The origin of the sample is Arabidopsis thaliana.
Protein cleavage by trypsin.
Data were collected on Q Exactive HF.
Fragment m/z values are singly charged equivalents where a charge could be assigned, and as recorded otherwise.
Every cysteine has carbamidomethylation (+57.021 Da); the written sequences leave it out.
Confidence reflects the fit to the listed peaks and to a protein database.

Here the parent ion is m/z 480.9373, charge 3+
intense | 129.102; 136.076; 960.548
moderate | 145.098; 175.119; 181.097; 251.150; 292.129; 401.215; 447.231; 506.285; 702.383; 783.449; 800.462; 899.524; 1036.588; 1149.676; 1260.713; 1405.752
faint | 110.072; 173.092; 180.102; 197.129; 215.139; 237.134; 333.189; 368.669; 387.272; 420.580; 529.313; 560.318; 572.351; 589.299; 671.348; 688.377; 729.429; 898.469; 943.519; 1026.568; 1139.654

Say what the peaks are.
ion	m/z
immonium H	110.07
immonium Y	136.08
internal AT-CO	145.10
internal AT	173.09
y1	175.12
internal HV	237.13
internal LH	251.15
b2	292.13
y3	401.22
y4	529.31
b10-H2O 2+	560.32
y6	729.43
y7	800.46
y8	899.52
y9	1036.59
y10	1149.68
y11-NH3	1260.71

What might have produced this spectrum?
YQLHVATVKPER
Estimated confidence: very strong

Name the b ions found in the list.
b2.

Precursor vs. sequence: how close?
m/z (calc) = 480.9368; error = +1.1 ppm.

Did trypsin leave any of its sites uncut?
Missed cleavages: none.

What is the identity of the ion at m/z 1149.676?
m/z 1149.676 represents y10, namely the last 10 residues (LHVATVKPER), charge 1+.